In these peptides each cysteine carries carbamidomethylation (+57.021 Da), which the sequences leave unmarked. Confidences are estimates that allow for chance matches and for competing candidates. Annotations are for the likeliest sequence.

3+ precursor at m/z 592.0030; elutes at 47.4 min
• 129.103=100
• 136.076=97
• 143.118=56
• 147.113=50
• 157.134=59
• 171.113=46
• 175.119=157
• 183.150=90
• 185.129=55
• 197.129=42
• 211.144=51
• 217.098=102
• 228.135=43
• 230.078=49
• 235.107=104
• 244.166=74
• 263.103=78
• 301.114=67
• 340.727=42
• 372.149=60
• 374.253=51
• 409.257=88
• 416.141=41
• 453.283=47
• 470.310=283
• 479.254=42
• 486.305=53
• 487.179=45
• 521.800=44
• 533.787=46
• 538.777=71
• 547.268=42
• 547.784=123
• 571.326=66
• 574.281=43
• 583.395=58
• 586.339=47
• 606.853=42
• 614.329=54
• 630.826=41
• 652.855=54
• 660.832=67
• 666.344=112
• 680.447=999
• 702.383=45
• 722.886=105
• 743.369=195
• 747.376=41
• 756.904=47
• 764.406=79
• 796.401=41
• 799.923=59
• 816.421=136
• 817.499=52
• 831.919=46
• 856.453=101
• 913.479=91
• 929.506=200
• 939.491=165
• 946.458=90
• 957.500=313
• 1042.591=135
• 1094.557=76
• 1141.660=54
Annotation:
y1 175.119
PL-CO internal 183.150
PV internal 197.129
PL internal 211.144
y6²⁺ 340.727
y7²⁺ 409.257
y4-NH3 453.283
y4 470.310
b8²⁺ 479.254
b9-H2O²⁺ 538.777
b9²⁺ 547.784
y5 583.395
b5 614.329
b11²⁺ 652.855
y6 680.447
b6 743.369
y7 817.499
b7 856.453
b8-H2O 939.491
b8 957.500
b9 1094.557
Proposed peptides:
1. REQSLELTHPLPVVR (confidence 99%)
Modifications: none
Elemental formula: C78H132N24O23
Mass error: -1.4 ppm
Cleavages seen: 8 of 14
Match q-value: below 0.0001
Probable co-eluting peptide: FDDNAAVIINTDKNPK (3+, m/z 592.30): y1 147.113, y2 244.166, b2 263.103, y4 486.305, y6 702.383, y7 816.421, y8 929.506, y9 1042.591, y10 1141.660

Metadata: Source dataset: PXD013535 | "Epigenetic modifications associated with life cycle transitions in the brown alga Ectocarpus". Sampled organism(s): Ectocarpus siliculosus. The sample: strain: Ec32; material: histones from isolated nuclei; extract: acid-extracted histones, SDS-PAGE gel band, protease digest. Proteolytic enzyme: trypsin. For these measurements the instrument was Q Exactive HF-X and fragmentation was done by HCD.